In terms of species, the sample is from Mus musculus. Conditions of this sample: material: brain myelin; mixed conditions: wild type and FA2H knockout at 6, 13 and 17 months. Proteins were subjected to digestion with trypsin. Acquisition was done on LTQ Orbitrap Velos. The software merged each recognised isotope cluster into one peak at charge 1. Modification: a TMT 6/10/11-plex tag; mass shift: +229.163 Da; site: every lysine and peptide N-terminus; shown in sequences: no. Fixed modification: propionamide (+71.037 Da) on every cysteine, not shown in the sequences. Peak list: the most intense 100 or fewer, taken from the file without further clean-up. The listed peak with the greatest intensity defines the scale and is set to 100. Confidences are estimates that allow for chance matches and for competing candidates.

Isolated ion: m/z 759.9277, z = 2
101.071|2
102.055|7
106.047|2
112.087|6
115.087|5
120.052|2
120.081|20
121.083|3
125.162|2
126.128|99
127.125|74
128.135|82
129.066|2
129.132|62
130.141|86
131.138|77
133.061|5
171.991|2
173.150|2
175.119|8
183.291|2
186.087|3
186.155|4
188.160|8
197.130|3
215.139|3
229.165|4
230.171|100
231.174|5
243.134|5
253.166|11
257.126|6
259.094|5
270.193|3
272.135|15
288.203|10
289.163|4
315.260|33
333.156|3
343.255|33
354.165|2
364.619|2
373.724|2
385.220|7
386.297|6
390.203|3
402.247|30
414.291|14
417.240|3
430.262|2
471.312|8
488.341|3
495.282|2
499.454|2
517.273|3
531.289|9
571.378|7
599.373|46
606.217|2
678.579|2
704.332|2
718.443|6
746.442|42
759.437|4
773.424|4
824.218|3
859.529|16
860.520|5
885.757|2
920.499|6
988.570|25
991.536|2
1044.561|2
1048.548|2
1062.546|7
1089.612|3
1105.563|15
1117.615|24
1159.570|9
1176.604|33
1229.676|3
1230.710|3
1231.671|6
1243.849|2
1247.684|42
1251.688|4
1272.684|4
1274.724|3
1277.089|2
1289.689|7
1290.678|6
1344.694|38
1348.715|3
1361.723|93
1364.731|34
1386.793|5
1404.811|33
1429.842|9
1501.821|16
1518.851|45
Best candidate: LAGQFLEELRN
Posterior probability: 99%
Monoisotopic mass: 1517.8405 Da | Precursor mass error: +0.2 ppm | Explained intensity: 71% | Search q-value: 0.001 | From protein: Myelin-oligodendrocyte glycoprotein (Mog, Q61885) | Organism: Mus musculus | Measured neutral mass: 1517.841 Da | Termini: one end was not made by the enzyme
Explained peaks:
230.171	whole tag
126.128	reporter
130.141	reporter
128.135	reporter
131.138	reporter
127.125	reporter
129.132	reporter
599.373	b4
1518.851	precursor
746.442	b5
343.255	b1
315.260	a1
1176.604	y10
402.247	y3
988.570	b7
1117.615	b8
120.081	imm. F
859.529	b6
1105.563	y9
272.135	y2-NH3
414.291	b2
531.289	y4
1159.570	y10-NH3
471.312	b3
102.055	imm. E
571.378	a4
385.220	y3-NH3
257.126	AGQ internal
718.443	a5
112.087	imm. R-NH3
386.297	a2
920.499	y7
1386.793	b10
231.174	whole tag isotope
133.061	y1
773.424	y6
289.163	y2
1230.710	b9
333.156	GQF internal
121.083	imm. F isotope
1089.612	a8
390.203	FLE internal
101.071	imm. Q
1048.548	y8